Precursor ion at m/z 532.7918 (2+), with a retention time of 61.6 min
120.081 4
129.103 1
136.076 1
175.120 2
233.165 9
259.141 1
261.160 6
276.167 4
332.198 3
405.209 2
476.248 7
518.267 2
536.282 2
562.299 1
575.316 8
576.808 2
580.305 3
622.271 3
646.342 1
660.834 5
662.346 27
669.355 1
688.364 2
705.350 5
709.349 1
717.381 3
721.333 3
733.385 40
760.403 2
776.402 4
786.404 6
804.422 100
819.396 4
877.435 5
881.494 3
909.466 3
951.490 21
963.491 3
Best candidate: LFAASVAETR
Posterior probability: 99%
PTMs: none
Precursor error: +2.7 ppm
Bonds covered: 9 of 9
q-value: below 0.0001
Protein match: Bacterial alpha-2-macroglobulin MG10 domain-containing protein (BN1205_038390, B9QNR2)
Location: 862-871
Species: Toxoplasma gondii
Explained peaks: 175.120 y_1 +R, 276.167 y_2 +T, 405.209 y_3 +E, 476.248 y_4 +A, 575.316 y_5 +V, 662.346 y_6 +S, 733.385 y_7 +A, 804.422 y_8 +A, 951.490 y_9 +F, 261.160 b_2 +LF, 332.198 b_3 +A, 259.141 y_2-NH3, 786.404 y_8-H2O, 233.165 a_2, 120.081 F immonium

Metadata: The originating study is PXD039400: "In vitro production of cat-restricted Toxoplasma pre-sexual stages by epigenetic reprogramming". Species listed for the study: Homo sapiens and Toxoplasma gondii RH. Recorded for this sample: strain: RH AP2XII-1 mAID / AP2XI-2 mAID; material: infected human foreskin fibroblast cells; genotype: AP2XII-1 and AP2XI-2 conditional double knockdown (auxin-inducible degron); treatment: indole-3-acetic acid (AP2 depletion); time: 48 h; medium: DMEM with 10% fetal bovine serum. Peptides were generated by digestion with trypsin. The peptides were measured on Q Exactive HF.